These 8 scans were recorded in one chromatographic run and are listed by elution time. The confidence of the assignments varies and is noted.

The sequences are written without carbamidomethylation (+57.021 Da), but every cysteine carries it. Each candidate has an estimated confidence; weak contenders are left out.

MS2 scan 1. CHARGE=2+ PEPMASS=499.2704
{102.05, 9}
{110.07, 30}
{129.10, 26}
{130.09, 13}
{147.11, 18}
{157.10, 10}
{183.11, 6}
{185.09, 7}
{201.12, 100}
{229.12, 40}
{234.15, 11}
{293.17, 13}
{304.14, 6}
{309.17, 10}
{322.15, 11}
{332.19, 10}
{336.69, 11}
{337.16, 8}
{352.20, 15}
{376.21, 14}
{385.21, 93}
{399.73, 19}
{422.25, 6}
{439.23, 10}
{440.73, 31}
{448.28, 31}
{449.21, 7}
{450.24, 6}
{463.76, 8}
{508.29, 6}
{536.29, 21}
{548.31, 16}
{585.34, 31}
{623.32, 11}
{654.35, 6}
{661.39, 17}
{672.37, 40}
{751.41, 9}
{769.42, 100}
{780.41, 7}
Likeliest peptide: VEPSHK[hydroxyisobutyryl]SK
Certainty: 0.90
Fragment annotation:
{102.05, 9} (imm E)
{110.07, 30} (imm H)
{129.10, 26} (y1-H2O)
{130.09, 13} (y1-NH3)
{147.11, 18} (y1)
{157.10, 10} (PS-CO internal)
{183.11, 6} (?)
{185.09, 7} (PS internal)
{201.12, 100} (a2)
{229.12, 40} (b2)
{234.15, 11} (y2)
{293.17, 13} (y4²⁺)
{304.14, 6} (PSH-H2O internal)
{309.17, 10} (?)
{322.15, 11} (PSH internal)
{332.19, 10} (?)
{336.69, 11} (y5²⁺)
{337.16, 8} (?)
{352.20, 15} (HK[hydroxyisobutyryl] internal)
{376.21, 14} (y6-H2O²⁺)
{385.21, 93} (y6²⁺)
{399.73, 19} (?)
{422.25, 6} (?)
{439.23, 10} (SHK[hydroxyisobutyryl] internal)
{440.73, 31} (y7-H2O²⁺)
{448.28, 31} (y3)
{449.21, 7} (?)
{450.24, 6} (?)
{463.76, 8} (?)
{508.29, 6} (?)
{536.29, 21} (PSHK[hydroxyisobutyryl] internal)
{548.31, 16} (?)
{585.34, 31} (y4)
{623.32, 11} (PSHK[hydroxyisobutyryl]S internal)
{654.35, 6} (y5-H2O)
{661.39, 17} (?)
{672.37, 40} (y5)
{751.41, 9} (y6-H2O)
{769.42, 100} (y6)
{780.41, 7} (?)

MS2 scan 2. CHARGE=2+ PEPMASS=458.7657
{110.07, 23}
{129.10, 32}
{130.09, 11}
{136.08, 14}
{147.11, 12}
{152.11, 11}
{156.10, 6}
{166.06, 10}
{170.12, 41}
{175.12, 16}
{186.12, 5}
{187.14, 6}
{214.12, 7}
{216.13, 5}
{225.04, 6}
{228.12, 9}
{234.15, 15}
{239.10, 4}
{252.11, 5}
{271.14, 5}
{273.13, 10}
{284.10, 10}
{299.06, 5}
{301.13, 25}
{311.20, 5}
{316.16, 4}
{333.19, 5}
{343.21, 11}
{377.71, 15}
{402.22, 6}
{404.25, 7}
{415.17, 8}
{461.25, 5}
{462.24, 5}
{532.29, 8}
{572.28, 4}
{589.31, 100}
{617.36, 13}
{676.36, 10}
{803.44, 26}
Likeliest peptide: LK[hydroxyisobutyryl]GAQTGR
Certainty: 0.90
Fragment annotation:
{110.07, 23} (?)
{129.10, 32} (?)
{130.09, 11} (?)
{136.08, 14} (?)
{147.11, 12} (?)
{152.11, 11} (?)
{156.10, 6} (?)
{166.06, 10} (?)
{170.12, 41} (?)
{175.12, 16} (y1)
{186.12, 5} (?)
{187.14, 6} (?)
{214.12, 7} (?)
{216.13, 5} (?)
{225.04, 6} (?)
{228.12, 9} (?)
{234.15, 15} (?)
{239.10, 4} (?)
{252.11, 5} (?)
{271.14, 5} (?)
{273.13, 10} (?)
{284.10, 10} (?)
{299.06, 5} (?)
{301.13, 25} (?)
{311.20, 5} (b2-NH3)
{316.16, 4} (y3-NH3)
{333.19, 5} (y3)
{343.21, 11} (?)
{377.71, 15} (?)
{402.22, 6} (y7²⁺)
{404.25, 7} (?)
{415.17, 8} (?)
{461.25, 5} (y4)
{462.24, 5} (?)
{532.29, 8} (y5)
{572.28, 4} (y6-NH3)
{589.31, 100} (y6)
{617.36, 13} (?)
{676.36, 10} (?)
{803.44, 26} (y7)

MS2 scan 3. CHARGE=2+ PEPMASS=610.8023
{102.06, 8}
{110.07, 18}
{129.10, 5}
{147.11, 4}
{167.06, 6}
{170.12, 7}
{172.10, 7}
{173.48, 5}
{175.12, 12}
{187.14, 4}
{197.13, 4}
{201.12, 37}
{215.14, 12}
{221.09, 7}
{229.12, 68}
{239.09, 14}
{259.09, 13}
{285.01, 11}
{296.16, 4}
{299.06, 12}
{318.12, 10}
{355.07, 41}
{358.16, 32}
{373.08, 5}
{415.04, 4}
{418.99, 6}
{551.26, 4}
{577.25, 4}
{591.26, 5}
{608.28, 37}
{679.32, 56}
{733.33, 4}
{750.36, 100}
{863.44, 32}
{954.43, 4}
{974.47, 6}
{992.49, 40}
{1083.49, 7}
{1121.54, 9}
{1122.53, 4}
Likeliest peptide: LDELMK[hydroxyisobutyryl]EEK
Certainty: 0.30
Also possible: LDELMKEEK[hydroxyisobutyryl] (prob. 0.10); something else (prob. 0.60)
Fragment annotation for the first candidate:
{102.06, 8} (imm E)
{110.07, 18} (?)
{129.10, 5} (y1-H2O)
{147.11, 4} (y1)
{167.06, 6} (?)
{170.12, 7} (?)
{172.10, 7} (?)
{173.48, 5} (?)
{175.12, 12} (?)
{187.14, 4} (?)
{197.13, 4} (?)
{201.12, 37} (a2)
{215.14, 12} (?)
{221.09, 7} (?)
{229.12, 68} (b2)
{239.09, 14} (?)
{259.09, 13} (EE internal)
{285.01, 11} (?)
{296.16, 4} (?)
{299.06, 12} (?)
{318.12, 10} (?)
{355.07, 41} (?)
{358.16, 32} (b3)
{373.08, 5} (?)
{415.04, 4} (?)
{418.99, 6} (?)
{551.26, 4} (?)
{577.25, 4} (?)
{591.26, 5} (?)
{608.28, 37} (?)
{679.32, 56} (?)
{733.33, 4} (y5-NH3)
{750.36, 100} (y5)
{863.44, 32} (y6)
{954.43, 4} (?)
{974.47, 6} (y7-H2O)
{992.49, 40} (y7)
{1083.49, 7} (?)
{1121.54, 9} (?)
{1122.53, 4} (?)

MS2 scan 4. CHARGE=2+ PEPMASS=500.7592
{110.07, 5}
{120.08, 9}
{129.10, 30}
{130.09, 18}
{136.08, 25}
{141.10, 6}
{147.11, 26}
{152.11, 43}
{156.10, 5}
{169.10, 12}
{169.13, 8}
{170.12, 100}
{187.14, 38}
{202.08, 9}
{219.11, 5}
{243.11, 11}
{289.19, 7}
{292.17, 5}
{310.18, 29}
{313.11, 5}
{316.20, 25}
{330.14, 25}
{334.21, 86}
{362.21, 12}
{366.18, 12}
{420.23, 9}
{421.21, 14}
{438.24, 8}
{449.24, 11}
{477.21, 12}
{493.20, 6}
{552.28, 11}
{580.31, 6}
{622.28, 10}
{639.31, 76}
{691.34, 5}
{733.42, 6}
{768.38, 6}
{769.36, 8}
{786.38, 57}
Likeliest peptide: K[hydroxyisobutyryl]FSNQYK
Certainty: 0.90
Fragment annotation:
{110.07, 5} (?)
{120.08, 9} (imm F)
{129.10, 30} (y1-H2O)
{130.09, 18} (y1-NH3)
{136.08, 25} (imm Y)
{141.10, 6} (?)
{147.11, 26} (y1)
{152.11, 43} (?)
{156.10, 5} (?)
{169.10, 12} (?)
{169.13, 8} (?)
{170.12, 100} (?)
{187.14, 38} (a1)
{202.08, 9} (SN internal)
{219.11, 5} (?)
{243.11, 11} (NQ internal)
{289.19, 7} (?)
{292.17, 5} (y2-H2O)
{310.18, 29} (y2)
{313.11, 5} (?)
{316.20, 25} (?)
{330.14, 25} (SNQ internal)
{334.21, 86} (a2)
{362.21, 12} (b2)
{366.18, 12} (?)
{420.23, 9} (y3-H2O)
{421.21, 14} (y3-NH3)
{438.24, 8} (y3)
{449.24, 11} (b3)
{477.21, 12} (FSNQ internal)
{493.20, 6} (SNQY internal)
{552.28, 11} (y4)
{580.31, 6} (?)
{622.28, 10} (y5-NH3)
{639.31, 76} (y5)
{691.34, 5} (b5)
{733.42, 6} (?)
{768.38, 6} (?)
{769.36, 8} (y6-NH3)
{786.38, 57} (y6)

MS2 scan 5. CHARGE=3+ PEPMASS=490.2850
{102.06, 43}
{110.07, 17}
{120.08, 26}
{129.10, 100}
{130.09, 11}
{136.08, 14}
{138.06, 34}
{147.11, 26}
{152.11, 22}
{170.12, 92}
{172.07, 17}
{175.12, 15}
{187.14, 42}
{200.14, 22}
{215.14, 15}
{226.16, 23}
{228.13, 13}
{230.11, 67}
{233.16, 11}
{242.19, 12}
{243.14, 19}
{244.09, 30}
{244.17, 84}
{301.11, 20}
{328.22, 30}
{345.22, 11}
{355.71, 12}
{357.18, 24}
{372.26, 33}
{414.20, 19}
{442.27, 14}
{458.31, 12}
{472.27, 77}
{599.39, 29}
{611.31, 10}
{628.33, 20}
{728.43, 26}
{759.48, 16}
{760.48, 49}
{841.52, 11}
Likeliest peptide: LK[hydroxyisobutyryl]NGELENIKPK
Certainty: 0.60
Also possible: something else (prob. 0.40)
Fragment annotation:
{102.06, 43} (imm E)
{110.07, 17} (?)
{120.08, 26} (?)
{129.10, 100} (y1-H2O)
{130.09, 11} (y1-NH3)
{136.08, 14} (?)
{138.06, 34} (?)
{147.11, 26} (y1)
{152.11, 22} (?)
{170.12, 92} (?)
{172.07, 17} (?)
{175.12, 15} (?)
{187.14, 42} (?)
{200.14, 22} (?)
{215.14, 15} (?)
{226.16, 23} (y2-H2O)
{228.13, 13} (?)
{230.11, 67} (?)
{233.16, 11} (?)
{242.19, 12} (?)
{243.14, 19} (?)
{244.09, 30} (?)
{244.17, 84} (y2)
{301.11, 20} (NGE internal)
{328.22, 30} (b2)
{345.22, 11} (?)
{355.71, 12} (y6-H2O²⁺)
{357.18, 24} (LEN internal)
{372.26, 33} (y3)
{414.20, 19} (NGEL internal)
{442.27, 14} (b3)
{458.31, 12} (?)
{472.27, 77} (?)
{599.39, 29} (y5)
{611.31, 10} (b5-NH3)
{628.33, 20} (b5)
{728.43, 26} (y6)
{759.48, 16} (?)
{760.48, 49} (?)
{841.52, 11} (y7)

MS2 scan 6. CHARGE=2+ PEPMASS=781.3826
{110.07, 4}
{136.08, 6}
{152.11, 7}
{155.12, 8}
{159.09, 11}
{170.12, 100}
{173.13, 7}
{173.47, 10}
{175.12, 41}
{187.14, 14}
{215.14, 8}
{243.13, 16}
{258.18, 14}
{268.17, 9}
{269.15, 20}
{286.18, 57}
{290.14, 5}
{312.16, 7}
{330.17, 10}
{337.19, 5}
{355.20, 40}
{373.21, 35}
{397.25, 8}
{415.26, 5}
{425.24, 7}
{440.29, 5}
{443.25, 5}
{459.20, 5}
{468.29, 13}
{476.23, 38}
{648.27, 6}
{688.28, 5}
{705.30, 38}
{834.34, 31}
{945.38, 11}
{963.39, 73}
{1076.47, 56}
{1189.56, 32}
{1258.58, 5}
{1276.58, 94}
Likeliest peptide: AK[hydroxyisobutyryl]SLIEEGGDWDR
Certainty: 0.90
Fragment annotation:
{110.07, 4} (?)
{136.08, 6} (?)
{152.11, 7} (?)
{155.12, 8} (?)
{159.09, 11} (imm W)
{170.12, 100} (?)
{173.13, 7} (?)
{173.47, 10} (?)
{175.12, 41} (y1)
{187.14, 14} (?)
{215.14, 8} (IE-CO internal)
{243.13, 16} (IE internal)
{258.18, 14} (a2)
{268.17, 9} (b2-H2O)
{269.15, 20} (b2-NH3)
{286.18, 57} (b2)
{290.14, 5} (y2)
{312.16, 7} (?)
{330.17, 10} (?)
{337.19, 5} (?)
{355.20, 40} (b3-H2O)
{373.21, 35} (b3)
{397.25, 8} (?)
{415.26, 5} (?)
{425.24, 7} (?)
{440.29, 5} (?)
{443.25, 5} (SLIE internal)
{459.20, 5} (y3-NH3)
{468.29, 13} (b4-H2O)
{476.23, 38} (y3)
{648.27, 6} (y5)
{688.28, 5} (y6-NH3)
{705.30, 38} (y6)
{834.34, 31} (y7)
{945.38, 11} (y8-H2O)
{963.39, 73} (y8)
{1076.47, 56} (y9)
{1189.56, 32} (y10)
{1258.58, 5} (y11-H2O)
{1276.58, 94} (y11)

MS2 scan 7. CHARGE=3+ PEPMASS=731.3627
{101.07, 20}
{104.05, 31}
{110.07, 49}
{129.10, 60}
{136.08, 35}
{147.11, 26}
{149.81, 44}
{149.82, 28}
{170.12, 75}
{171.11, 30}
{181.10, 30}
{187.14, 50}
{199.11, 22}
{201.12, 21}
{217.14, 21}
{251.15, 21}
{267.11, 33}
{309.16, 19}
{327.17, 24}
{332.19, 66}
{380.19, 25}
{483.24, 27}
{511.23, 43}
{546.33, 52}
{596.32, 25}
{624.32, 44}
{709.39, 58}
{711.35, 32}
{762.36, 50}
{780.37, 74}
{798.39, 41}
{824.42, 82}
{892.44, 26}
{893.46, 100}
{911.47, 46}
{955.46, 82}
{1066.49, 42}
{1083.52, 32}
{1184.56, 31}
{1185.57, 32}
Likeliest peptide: MLEHLSSLPTQMDYK[hydroxyisobutyryl]GQK
Certainty: 0.90
Fragment annotation:
{101.07, 20} (imm Q)
{104.05, 31} (imm M)
{110.07, 49} (imm H)
{129.10, 60} (y1-H2O)
{136.08, 35} (imm Y)
{147.11, 26} (y1)
{149.81, 44} (?)
{149.82, 28} (?)
{170.12, 75} (?)
{171.11, 30} (PT-CO internal)
{181.10, 30} (PT-H2O internal)
{187.14, 50} (?)
{199.11, 22} (PT internal)
{201.12, 21} (LS internal)
{217.14, 21} (a2)
{251.15, 21} (HL internal)
{267.11, 33} (EH internal)
{309.16, 19} (PTQ-H2O internal)
{327.17, 24} (PTQ internal)
{332.19, 66} (y3)
{380.19, 25} (LEH internal)
{483.24, 27} (a4)
{511.23, 43} (b4)
{546.33, 52} (y4)
{596.32, 25} (a5)
{624.32, 44} (b5)
{709.39, 58} (y5)
{711.35, 32} (b6)
{762.36, 50} (?)
{780.37, 74} (b7-H2O)
{798.39, 41} (b7)
{824.42, 82} (y6)
{892.44, 26} (?)
{893.46, 100} (b8-H2O)
{911.47, 46} (b8)
{955.46, 82} (y7)
{1066.49, 42} (y8-NH3)
{1083.52, 32} (y8)
{1184.56, 31} (y9)
{1185.57, 32} (y9 M+1)

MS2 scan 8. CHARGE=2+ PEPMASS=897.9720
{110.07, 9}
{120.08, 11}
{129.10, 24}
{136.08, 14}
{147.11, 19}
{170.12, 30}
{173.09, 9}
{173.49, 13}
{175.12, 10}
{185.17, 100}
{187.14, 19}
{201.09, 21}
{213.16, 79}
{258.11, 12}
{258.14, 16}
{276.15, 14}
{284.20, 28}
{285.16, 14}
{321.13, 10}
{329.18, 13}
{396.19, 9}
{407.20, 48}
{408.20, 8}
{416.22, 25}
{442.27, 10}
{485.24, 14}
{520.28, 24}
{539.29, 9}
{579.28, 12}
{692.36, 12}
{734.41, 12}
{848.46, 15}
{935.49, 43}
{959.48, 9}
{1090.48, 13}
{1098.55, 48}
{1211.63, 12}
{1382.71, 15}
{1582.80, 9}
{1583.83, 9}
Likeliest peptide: LVAEGNLYSNK[hydroxyisobutyryl]IMEK
Certainty: 0.90
Fragment annotation:
{110.07, 9} (?)
{120.08, 11} (?)
{129.10, 24} (y1-H2O)
{136.08, 14} (imm Y)
{147.11, 19} (y1)
{170.12, 30} (?)
{173.09, 9} (AE-CO internal)
{173.49, 13} (?)
{175.12, 10} (?)
{185.17, 100} (a2)
{187.14, 19} (?)
{201.09, 21} (AE internal)
{213.16, 79} (b2)
{258.11, 12} (AEG internal)
{258.14, 16} (y2-H2O)
{276.15, 14} (y2)
{284.20, 28} (b3)
{285.16, 14} (GNL internal)
{321.13, 10} (?)
{329.18, 13} (NK[hydroxyisobutyryl] internal)
{396.19, 9} (?)
{407.20, 48} (y3)
{408.20, 8} (?)
{416.22, 25} (SNK[hydroxyisobutyryl] internal)
{442.27, 10} (NK[hydroxyisobutyryl]I internal)
{485.24, 14} (?)
{520.28, 24} (y4)
{539.29, 9} (?)
{579.28, 12} (YSNK[hydroxyisobutyryl] internal)
{692.36, 12} (?)
{734.41, 12} (y5)
{848.46, 15} (y6)
{935.49, 43} (y7)
{959.48, 9} (?)
{1090.48, 13} (?)
{1098.55, 48} (y8)
{1211.63, 12} (y9)
{1382.71, 15} (y11)
{1582.80, 9} (y13)
{1583.83, 9} (?)

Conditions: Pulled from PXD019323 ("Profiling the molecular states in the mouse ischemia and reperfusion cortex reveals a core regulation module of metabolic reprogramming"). Species sampled: Mus musculus. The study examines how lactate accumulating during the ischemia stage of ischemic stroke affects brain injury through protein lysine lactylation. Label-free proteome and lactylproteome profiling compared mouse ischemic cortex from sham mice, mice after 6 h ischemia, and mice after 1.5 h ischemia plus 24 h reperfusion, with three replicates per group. The sample was digested using trypsin. MS instrument: Q Exactive Plus | fragmentation: HCD.